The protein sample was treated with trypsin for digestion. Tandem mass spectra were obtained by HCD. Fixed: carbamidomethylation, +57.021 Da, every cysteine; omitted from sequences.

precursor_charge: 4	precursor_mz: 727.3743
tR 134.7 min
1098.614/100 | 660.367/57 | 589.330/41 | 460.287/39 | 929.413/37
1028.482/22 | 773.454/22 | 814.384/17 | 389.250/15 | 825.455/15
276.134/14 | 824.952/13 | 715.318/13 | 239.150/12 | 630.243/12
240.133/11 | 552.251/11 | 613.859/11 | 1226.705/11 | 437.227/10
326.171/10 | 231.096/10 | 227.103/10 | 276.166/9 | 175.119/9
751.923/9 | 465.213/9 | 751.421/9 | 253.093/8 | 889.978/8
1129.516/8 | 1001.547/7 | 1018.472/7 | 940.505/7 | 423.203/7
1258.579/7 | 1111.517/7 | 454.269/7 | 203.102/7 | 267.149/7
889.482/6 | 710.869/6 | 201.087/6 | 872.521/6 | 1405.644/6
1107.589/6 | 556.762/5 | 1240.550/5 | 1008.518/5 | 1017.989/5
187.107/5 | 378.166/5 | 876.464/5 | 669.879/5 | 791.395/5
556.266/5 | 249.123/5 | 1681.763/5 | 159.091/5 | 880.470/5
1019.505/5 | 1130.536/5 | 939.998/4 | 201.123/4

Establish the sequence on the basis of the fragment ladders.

Precursor: m/z 727.3743; charge: 4+; neutral mass: 2905.468 Da.

Take water plus a proton (19.018) as the start and read the y series from the C-terminus:
y1 175.119: +156.101 = R
y2 276.166: +101.047 = T
y3 389.250: +113.084 = L/I
y4 460.287: +71.037 = A
y5 589.330: +129.043 = E
y6 660.367: +71.037 = A
y7 773.454: +113.087 = L/I
y8 872.521: +99.067 = V
y9 1001.547: +129.026 = E
y10 1098.614: +97.067 = P
y11 1226.705: +128.091 = K
Mass difference, last y ion to MH+: 1679.77 = a gap (residues unknown)

b ladder, read from the N-terminal end, beginning with a proton (1.007):
b 437.227: +436.220 = a gap (residues unknown)
b 552.251: +115.024 = D
b 715.318: +163.067 = Y
b 814.384: +99.066 = V
b 929.413: +115.029 = D
b 1028.482: +99.069 = V
b 1129.516: +101.034 = T
b 1405.644: +276.128 = possibly E + F, or L/I + Y

Given the precursor mass, the b ion at 1405.644 and the y ion at 1226.705 break bonds that are 275.13 apart: possibly F + Q, or K + M(+15.99)

Reading, N- to C-terminus: [436.220]DYVDVT[276.128][275.13]KPEVLAEALTR (unresolved stretches are given as masses). I and L are not distinguished.

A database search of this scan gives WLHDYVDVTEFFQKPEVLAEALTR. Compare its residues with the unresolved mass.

436.220 Da is WLH, whose residues add up to 436.222.
276.128 Da is EF, whose residues add up to 276.111.
275.13 Da is FQ, whose residues add up to 275.127.
The whole peptide comes to 2905.465 Da, against 2905.468 measured.

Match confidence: high
Fragment ions: 159.09 -> Imm-W | 175.12 -> y1 | 201.09 -> internal AE | 201.12 -> internal VT | 203.10 -> internal TE-28 | 227.10 -> internal PE | 231.10 -> internal TE | 253.09 -> internal HD | 276.13 -> internal FQ | 276.17 -> y2 | 326.17 -> internal PEV | 378.17 -> internal DYV | 389.25 -> y3 | 423.20 -> internal FFQ | 437.23 -> b3 | 454.27 -> internal KPEV | 460.29 -> y4 | 465.21 -> b7^2 | 552.25 -> b4 | 556.27 -> b9-18^2 | 556.76 -> b9-18^2+i | 589.33 -> y5 | 613.86 -> y11^2 | 660.37 -> y6 | 715.32 -> b5 | 751.42 -> y13^2 | 751.92 -> y13^2+i | 773.45 -> y7 | 814.38 -> b6 | 824.95 -> y14^2 | 825.46 -> y14^2+i | 872.52 -> y8 | 880.47 -> y15-18^2 | 889.48 -> y15^2 | 889.98 -> y15^2+i | 929.41 -> b7 | 940.00 -> y16^2 | 940.51 -> y16^2+i | 1001.55 -> y9 | 1017.99 -> b16^2 | 1028.48 -> b8 | 1098.61 -> y10 | 1111.52 -> b9-18 | 1129.52 -> b9 | 1226.71 -> y11 | 1240.55 -> b10-18 | 1258.58 -> b10 | 1405.64 -> b11